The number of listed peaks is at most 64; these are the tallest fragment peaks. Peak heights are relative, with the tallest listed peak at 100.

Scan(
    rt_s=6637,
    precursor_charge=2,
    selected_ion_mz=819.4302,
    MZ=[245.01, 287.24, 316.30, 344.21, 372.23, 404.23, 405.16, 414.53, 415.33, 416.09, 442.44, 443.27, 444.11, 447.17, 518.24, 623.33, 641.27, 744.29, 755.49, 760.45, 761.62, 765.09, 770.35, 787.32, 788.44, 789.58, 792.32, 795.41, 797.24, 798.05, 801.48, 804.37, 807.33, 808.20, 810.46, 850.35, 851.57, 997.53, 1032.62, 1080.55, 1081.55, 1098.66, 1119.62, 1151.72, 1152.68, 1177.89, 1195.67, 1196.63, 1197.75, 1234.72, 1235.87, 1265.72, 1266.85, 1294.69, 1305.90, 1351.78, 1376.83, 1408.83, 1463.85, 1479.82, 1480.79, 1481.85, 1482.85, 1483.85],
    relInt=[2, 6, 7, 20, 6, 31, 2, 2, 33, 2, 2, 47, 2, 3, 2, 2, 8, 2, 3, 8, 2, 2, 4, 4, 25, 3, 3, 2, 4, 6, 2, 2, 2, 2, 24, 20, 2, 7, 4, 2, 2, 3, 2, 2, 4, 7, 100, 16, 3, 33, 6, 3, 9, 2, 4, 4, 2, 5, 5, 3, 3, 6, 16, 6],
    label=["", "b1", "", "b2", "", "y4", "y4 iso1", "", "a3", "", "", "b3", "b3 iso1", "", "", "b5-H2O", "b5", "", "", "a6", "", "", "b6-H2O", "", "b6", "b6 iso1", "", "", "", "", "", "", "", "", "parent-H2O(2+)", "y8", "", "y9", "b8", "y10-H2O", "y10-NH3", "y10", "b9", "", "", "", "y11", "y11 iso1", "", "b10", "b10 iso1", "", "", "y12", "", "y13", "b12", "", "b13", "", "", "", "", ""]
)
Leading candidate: [TMT6plex]-GGVPTFPFSDAASR
ID confidence: 99%
Not ruled out: none in contention
Modified residues: a TMT 6/10/11-plex tag on the N-terminus
Elemental formula: C71[13C]4H113N18[15N]O22
Theoretical neutral mass: 1636.8412 Da
Precursor mass error: +2.8 ppm
Matched intensity: 76%
Bonds covered: 11 of 13
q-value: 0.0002
Protein: Acetyl-CoA synthetase (PAPYR_6378, A0ABQ8UIG0)
Residues: 430-443
Taxon: Paratrimastix pyriformis
Observed mass: 1636.846 Da

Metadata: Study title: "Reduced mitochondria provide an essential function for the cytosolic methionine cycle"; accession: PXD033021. Derived from Paratrimastix pyriformis. The sample: material: cells; tmt channels: differential centrifugation subcellular fractions (LOPIT). Proteins were proteolysed with trypsin. Acquired on Orbitrap Fusion with CID. The fragment scans are low resolution (about ±0.5 m/z).